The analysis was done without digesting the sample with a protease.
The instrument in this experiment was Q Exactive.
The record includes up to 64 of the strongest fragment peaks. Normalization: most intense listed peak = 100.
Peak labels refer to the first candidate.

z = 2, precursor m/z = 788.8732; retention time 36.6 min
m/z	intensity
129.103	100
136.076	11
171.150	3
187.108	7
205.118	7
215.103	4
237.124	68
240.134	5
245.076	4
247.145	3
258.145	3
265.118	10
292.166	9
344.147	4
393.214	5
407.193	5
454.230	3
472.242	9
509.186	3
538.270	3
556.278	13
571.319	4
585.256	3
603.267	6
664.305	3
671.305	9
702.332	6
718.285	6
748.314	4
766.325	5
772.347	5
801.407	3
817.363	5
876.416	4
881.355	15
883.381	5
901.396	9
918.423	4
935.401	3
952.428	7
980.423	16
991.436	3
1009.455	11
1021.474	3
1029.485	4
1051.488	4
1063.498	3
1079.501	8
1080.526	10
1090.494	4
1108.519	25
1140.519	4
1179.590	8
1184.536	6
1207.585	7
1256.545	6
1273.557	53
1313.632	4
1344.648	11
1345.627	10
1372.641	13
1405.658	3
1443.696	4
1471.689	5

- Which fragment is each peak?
  205.118 y2, 1021.474 y9, 1184.536 y10, 265.118 b2, 393.214 b3, 556.278 b4, 671.305 b5, 772.347 b6, 901.396 b7, 1029.485 b8, 1273.557 b10, 1372.641 b11, 1471.689 b12, 187.108 y2-H2O, 538.270 b4-H2O, 883.381 b7-H2O, 1140.519 b9-H2O, 1256.545 b10-NH3, 237.124 a2, 1443.696 a12, 344.147 int EDV, 407.193 int KYD, 472.242 int KEDV, 509.186 int YDTE, 136.076 immonium Y

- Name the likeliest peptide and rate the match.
  TYKYDTEKEDVVS (99%)